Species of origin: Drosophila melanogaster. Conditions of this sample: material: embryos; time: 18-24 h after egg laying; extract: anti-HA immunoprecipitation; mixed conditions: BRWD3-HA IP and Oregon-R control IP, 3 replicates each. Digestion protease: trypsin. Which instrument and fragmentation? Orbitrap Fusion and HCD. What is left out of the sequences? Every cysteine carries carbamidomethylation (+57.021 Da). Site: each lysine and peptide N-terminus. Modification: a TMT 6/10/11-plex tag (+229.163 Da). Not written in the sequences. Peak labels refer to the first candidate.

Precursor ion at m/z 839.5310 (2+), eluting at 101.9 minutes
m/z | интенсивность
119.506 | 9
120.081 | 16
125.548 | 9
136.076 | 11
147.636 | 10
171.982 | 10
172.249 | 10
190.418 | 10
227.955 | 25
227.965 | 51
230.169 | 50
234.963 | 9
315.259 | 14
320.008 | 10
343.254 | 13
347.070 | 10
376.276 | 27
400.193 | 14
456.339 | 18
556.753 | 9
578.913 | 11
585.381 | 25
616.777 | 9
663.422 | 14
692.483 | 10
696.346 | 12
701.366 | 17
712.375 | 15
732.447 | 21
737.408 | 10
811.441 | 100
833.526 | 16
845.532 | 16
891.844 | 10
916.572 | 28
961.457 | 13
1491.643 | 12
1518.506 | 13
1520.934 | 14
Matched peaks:
ion	m/z
y1+ +K	376.28
y4+ +SSL	663.42
y6+ +AV	833.53
b1+ +I	343.25
b2+ +L	456.34
b3+ +E	585.38
b4+ +F	732.45
b5+ +I	845.53
b6+ +A	916.57
a1+	315.26
immonium F	120.08
intact tag	230.17
Best candidate: ILEFIAVSSLK
Estimated probability: 0.99
Calculated mass: 1677.0482 Da; Bond coverage: 8 of 10; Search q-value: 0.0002; Source protein: Lon protease homolog, mitochondrial (Lon, Q7KUT2); Residues: 542-552; Order not shown by the fragments: S8-L10